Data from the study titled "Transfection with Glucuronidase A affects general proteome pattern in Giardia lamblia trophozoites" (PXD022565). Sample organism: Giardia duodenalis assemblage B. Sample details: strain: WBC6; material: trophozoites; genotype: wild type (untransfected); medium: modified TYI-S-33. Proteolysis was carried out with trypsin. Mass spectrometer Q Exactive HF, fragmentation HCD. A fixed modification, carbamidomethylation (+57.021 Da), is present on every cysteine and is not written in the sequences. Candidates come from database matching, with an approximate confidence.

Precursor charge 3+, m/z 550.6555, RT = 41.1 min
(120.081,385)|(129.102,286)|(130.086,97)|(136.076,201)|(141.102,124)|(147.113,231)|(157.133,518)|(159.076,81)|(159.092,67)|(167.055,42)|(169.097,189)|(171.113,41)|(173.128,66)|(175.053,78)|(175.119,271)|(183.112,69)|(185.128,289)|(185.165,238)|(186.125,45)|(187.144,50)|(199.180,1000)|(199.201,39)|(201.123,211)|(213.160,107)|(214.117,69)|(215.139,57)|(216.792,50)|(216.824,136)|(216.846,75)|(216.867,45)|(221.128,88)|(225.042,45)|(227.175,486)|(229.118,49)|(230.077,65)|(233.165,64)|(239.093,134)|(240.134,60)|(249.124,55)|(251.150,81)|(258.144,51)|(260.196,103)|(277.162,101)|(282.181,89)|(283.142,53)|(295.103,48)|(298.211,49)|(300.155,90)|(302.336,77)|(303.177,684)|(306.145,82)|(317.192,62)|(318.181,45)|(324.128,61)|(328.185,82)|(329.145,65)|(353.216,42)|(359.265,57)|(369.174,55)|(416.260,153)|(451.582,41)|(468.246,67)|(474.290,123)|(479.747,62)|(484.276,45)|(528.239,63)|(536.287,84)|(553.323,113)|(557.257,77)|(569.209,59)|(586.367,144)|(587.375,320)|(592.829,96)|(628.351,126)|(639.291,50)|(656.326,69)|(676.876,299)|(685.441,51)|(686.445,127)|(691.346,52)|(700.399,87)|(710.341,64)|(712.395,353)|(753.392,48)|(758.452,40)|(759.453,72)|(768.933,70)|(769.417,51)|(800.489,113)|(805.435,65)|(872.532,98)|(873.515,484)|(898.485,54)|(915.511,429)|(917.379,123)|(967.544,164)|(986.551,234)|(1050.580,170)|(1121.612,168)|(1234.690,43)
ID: IIAPALIGMPVRDQR
Conf.: 99%
Alternatives: none
Chemical formula: C73H128N22O19S | Theoretical neutral mass: 1648.9447 Da | Precursor mass error: -0.0 ppm | Matched intensity: 30% | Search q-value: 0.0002 | Precursor neutral mass: 1648.945 Da
Fragment ions:
y1: 175.119
y2: 303.177
y8++: 479.747
y9++: 536.287
y10++: 592.829
y11++: 628.351
y12++: 676.876
y12+++: 451.582
y13++: 712.395
y14++: 768.933
b2: 227.175
b3: 298.211
y5-H2O++: 328.185
y6-NH3: 753.392
a2: 199.180
int(APA): 240.134
int(IAP): 282.181
int(IAPA): 353.216